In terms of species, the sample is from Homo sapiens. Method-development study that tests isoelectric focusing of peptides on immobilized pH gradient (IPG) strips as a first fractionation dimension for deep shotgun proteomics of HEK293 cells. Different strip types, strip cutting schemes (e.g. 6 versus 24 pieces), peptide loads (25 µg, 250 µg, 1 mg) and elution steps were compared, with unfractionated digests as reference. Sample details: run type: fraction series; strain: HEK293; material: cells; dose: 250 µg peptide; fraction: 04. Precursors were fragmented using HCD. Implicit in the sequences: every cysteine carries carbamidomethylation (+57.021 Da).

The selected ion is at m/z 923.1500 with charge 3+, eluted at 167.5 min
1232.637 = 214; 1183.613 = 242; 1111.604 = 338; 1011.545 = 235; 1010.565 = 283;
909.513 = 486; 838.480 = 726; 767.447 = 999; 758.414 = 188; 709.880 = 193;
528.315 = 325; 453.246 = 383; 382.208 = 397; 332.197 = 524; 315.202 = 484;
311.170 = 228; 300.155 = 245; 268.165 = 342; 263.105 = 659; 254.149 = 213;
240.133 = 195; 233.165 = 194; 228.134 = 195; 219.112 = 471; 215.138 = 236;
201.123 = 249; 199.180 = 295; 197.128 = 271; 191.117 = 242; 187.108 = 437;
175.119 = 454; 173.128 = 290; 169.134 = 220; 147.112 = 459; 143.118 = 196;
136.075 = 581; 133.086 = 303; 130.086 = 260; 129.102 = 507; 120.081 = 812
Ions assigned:
- y1, 147.112
- y3, 315.202
- y6, 528.315
- y9, 767.447
- y10, 838.480
- y11, 909.513
- y12, 1010.565
- y13, 1111.604
- y1-H2O, 129.102
- y1-NH3, 130.086
- y2-NH3, 201.123
- int AAP, 240.133
- int APV, 268.165
- int LAD, 300.155
- int AAAP, 311.170
- int PAAAA, 382.208
- int PAAAAA, 453.246
- imm F, 120.081
Leading candidate: (ac)-FLADPSAFVAAAPVAADTTAAPAAAAAPAK
Estimated probability: 90%
Competing matches: none
Molecular formula: C126H195N31O39
Calculated monoisotopic mass: 2766.4228 Da
Observed mass: 2766.428 Da
Residues the ladder does not order: F1-D17, P22-A24, P28-A29